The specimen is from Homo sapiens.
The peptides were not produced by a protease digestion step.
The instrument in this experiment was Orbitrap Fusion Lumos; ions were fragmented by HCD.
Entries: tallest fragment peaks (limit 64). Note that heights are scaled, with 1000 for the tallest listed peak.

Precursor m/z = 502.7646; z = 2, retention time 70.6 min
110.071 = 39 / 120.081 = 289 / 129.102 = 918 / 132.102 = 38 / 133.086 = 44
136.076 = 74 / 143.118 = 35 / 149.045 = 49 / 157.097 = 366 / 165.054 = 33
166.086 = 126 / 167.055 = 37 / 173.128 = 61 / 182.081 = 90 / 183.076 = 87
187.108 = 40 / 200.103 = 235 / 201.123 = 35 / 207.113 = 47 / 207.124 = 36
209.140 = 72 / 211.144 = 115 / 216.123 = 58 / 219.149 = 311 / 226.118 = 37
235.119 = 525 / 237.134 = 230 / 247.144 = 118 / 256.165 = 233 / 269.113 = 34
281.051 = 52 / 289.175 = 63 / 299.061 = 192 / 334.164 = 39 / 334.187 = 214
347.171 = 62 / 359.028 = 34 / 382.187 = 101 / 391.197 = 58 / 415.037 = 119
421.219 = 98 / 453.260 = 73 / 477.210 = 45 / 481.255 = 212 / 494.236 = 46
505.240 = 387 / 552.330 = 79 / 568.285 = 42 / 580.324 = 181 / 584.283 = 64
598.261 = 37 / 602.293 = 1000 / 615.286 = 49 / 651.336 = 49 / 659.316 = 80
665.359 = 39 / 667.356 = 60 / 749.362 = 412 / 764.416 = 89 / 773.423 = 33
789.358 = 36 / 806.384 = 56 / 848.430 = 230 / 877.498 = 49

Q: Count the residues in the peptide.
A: Residue count: 9.

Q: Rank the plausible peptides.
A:
1. GVVFPHVSY, probability 0.99

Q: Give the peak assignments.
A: 182.08 (y1); 269.11 (y2); 505.24 (y4); 602.29 (y5); 749.36 (y6); 848.43 (y7); 157.10 (b2); 256.17 (b3); 584.28 (y5-H2O); 129.10 (a2); 187.11 (int VS); 207.12 (int PH-CO); 209.14 (int HV-CO); 219.15 (int VF-CO); 235.12 (int PH); 237.13 (int HV); 247.14 (int VF); 334.19 (int PHV); 382.19 (int FPH); 421.22 (int PHVS); 481.26 (int VFPH); 110.07 (H immonium); 120.08 (F immonium); 136.08 (Y immonium)

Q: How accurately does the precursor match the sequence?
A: The deviation from the calculated m/z of 502.7636 is +1.9 ppm.

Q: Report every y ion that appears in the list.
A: y1, y2, y4, y5, y6 and y7.

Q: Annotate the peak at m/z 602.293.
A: The signal at m/z 602.293 is annotated y5: the last 5 residues (PHVSY), charge 1+.

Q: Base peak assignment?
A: The ion observed at m/z 602.293 is y5. It represents the last 5 residues (PHVSY), charge 1+.